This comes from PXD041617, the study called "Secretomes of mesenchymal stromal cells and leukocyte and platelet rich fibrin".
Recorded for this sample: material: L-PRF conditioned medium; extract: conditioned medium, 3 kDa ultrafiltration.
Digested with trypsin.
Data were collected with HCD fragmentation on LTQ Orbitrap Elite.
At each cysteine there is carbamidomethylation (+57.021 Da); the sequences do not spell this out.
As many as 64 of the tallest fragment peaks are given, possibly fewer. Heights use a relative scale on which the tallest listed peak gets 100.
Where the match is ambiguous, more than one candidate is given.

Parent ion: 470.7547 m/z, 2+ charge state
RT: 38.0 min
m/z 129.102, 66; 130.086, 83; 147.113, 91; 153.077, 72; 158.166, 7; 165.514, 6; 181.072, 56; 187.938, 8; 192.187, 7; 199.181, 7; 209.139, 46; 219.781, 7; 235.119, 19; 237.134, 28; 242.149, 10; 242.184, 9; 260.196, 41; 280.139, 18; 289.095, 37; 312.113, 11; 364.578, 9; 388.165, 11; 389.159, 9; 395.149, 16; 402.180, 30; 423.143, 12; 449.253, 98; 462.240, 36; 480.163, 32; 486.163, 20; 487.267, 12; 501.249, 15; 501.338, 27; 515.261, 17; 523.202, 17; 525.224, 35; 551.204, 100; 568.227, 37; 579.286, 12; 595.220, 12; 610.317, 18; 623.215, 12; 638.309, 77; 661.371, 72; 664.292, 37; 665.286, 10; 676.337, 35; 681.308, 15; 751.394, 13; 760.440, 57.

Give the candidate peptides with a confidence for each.
(+43.01)-HVCGALLK, 90%

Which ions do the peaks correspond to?
y1-H2O: 129.102
y1-NH3: 130.086
y1: 147.113
a1: 153.077
b1: 181.072
int. GAL: 242.149
y2-H2O: 242.184
y2: 260.196
b2: 280.139
int. CGA: 289.095
int. VCGA: 388.165
int. CGAL: 402.180
precursor-NH3++: 462.240
y5: 501.338
b5: 568.227
y6: 661.371
b6: 681.308
y7: 760.440

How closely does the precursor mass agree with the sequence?
Using the theoretical m/z of 470.7553, one obtains an error of -1.2 ppm.

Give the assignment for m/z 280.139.
m/z 280.139 is due to b2, that is, the first 2 residues (HV), charge 1+.

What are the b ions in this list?
b1, b2, b5 and b6.